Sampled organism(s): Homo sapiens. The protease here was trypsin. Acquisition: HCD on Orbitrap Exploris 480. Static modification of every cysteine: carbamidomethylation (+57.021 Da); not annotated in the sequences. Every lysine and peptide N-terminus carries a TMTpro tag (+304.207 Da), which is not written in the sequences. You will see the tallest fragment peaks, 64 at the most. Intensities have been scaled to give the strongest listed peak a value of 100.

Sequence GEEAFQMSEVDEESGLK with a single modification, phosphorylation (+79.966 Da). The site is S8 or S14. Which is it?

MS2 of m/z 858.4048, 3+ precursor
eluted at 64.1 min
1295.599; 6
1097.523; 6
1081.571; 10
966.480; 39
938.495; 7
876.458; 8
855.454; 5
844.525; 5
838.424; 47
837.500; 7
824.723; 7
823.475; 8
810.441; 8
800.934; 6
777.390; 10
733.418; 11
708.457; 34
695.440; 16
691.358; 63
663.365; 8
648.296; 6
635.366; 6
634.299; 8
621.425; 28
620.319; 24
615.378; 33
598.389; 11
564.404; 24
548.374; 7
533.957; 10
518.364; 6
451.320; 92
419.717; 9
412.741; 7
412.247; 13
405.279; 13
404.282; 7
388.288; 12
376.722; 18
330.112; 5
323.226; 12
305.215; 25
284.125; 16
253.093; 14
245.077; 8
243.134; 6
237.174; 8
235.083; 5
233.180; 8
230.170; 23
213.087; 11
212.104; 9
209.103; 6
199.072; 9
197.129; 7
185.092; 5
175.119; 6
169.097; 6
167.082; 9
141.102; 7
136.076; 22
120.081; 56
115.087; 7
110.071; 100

The position is S8, as in GEEAFQMS(ph)EVDEESGLK. Ion evidence (y4 at 708.457, y5 at 837.500 and y7 at 1081.571) fits S8, not S14.

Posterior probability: 0.99
Peak assignments: [(120.081, "F immonium"), (245.077, "DE internal"), (305.215, "whole tag"), (451.320, "y1"), (564.404, "y2"), (620.319, "b3"), (621.425, "y3"), (663.365, "a4"), (691.358, "b4"), (708.457, "y4"), (837.500, "y5"), (838.424, "b5"), (938.495, "a6"), (966.480, "b6"), (1081.571, "y7"), (1097.523, "b7"), (1295.599, "b9-H3PO4")]